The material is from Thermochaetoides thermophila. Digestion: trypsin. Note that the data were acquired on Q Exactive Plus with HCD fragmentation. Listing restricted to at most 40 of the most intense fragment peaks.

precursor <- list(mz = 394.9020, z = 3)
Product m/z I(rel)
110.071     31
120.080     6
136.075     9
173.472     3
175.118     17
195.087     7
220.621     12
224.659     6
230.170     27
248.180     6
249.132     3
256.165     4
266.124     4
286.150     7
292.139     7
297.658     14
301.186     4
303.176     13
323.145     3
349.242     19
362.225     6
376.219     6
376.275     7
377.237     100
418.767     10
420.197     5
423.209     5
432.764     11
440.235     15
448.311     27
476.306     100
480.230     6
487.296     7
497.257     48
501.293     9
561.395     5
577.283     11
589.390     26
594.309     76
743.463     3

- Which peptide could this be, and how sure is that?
  (tmt)-FVLPGHQR (99%)

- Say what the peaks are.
  b2 at 476.31; b1 at 377.24; y5 at 594.31; y4 at 497.26; immonium H at 110.07; intact tag at 230.17; a2 at 448.31; b3 at 589.39; a1 at 349.24; y1 at 175.12; y3 at 440.24; y5^2 at 297.66; y2 at 303.18; y3^2 at 220.62; y5-17 at 577.28; int(PGH) at 292.14; int(GH) at 195.09; y2-17 at 286.15; y4-17 at 480.23; immonium F at 120.08; a3 at 561.40; int(PGHQ) at 420.20; y3-17 at 423.21; int(HQ) at 266.12; int(GHQ) at 323.15; y4^2 at 249.13; b5 at 743.46

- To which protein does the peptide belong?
  Mediator of RNA polymerase II transcription subunit 14 (CTHT_0057660, G0SCL5, Chaetomium thermophilum), residues 939 to 946.

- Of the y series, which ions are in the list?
  y1, y2, y3, y4 and y5.